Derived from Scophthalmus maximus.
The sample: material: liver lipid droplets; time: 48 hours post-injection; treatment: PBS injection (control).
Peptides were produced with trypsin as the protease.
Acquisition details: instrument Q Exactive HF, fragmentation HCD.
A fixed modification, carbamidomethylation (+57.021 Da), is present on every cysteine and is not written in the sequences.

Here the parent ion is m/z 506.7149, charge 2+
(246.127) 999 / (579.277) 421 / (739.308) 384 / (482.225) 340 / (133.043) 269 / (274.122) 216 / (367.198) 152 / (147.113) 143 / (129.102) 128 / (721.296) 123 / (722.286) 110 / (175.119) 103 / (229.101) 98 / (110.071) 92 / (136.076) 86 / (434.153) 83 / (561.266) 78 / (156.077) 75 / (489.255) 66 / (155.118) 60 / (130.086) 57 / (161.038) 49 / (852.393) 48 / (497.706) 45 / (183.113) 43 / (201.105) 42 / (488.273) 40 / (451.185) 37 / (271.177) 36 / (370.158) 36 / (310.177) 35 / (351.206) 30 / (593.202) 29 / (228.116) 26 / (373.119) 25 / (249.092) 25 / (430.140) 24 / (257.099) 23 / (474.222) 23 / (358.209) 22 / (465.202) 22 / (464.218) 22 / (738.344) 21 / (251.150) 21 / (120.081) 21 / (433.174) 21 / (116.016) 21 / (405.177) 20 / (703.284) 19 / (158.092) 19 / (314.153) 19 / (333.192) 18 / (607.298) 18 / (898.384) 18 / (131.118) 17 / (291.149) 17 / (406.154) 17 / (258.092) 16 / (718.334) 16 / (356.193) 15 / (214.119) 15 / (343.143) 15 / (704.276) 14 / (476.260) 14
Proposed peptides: {"CICPN[+0.9840]GYK": 0.99}
PTMs: deamidation on N5
Monoisotopic mass: 1011.4154 Da
Explained intensity: 72%
Backbone bonds with an ion: 7 of 7
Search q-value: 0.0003
Measured neutral mass: 1011.415 Da
Annotation: 246.127 (a2) | 579.277 (y5) | 739.308 (y6) | 482.225 (y4) | 133.043 (a1) | 274.122 (b2) | 367.198 (y3) | 147.113 (y1) | 129.102 (y1-H2O) | 722.286 (y6-NH3) | 136.076 (Y immonium) | 434.153 (b3) | 130.086 (y1-NH3) | 852.393 (y7) | 497.706 (precursor-H2O²⁺) | 370.158 (y6²⁺) | 310.177 (y2) | 373.119 (int CPN[+0.9840]) | 430.140 (int CPN[+0.9840]G) | 465.202 (y4-NH3) | 464.218 (y4-H2O) | 433.174 (int PN[+0.9840]GY) | 406.154 (a3) | 258.092 (int CP)